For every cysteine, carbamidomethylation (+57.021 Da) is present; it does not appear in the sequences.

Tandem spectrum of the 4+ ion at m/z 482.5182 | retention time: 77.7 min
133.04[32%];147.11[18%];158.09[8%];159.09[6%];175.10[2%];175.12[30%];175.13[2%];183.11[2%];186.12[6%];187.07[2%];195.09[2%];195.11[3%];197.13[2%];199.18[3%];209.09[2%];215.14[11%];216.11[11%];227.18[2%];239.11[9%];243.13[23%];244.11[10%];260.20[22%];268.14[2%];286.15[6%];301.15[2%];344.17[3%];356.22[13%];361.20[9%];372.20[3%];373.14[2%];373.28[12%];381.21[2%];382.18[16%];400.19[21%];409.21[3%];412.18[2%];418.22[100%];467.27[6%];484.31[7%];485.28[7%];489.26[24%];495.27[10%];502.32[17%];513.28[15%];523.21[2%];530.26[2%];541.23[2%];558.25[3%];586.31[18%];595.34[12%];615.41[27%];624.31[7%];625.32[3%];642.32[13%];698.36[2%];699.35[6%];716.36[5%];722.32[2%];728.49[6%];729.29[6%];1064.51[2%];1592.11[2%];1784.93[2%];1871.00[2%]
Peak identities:
y1: 147.11
y2: 260.20
b2-H2O: 268.14
int. GKD: 301.15
int. EIL: 356.22
a3: 372.20
int. DQE: 373.14
y3: 373.28
b3-H2O: 382.18
b3: 400.19
y4-H2O: 484.31
a4: 485.28
b4-H2O: 495.27
y4: 502.32
b4: 513.28
y5: 615.41
b5-H2O: 624.31
b5: 642.32
b6: 699.35
y6: 728.49
Match: ERNIEGKDQEILEILK
Probability: 0.99
Molecular formula: C83H143N23O29
Monoisotopic mass: 1926.0422 Da
Precursor mass error: +0.8 ppm
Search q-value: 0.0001
Protein's organism: Helicobacter pylori

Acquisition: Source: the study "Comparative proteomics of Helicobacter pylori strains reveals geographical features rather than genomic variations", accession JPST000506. Digestion: trypsin.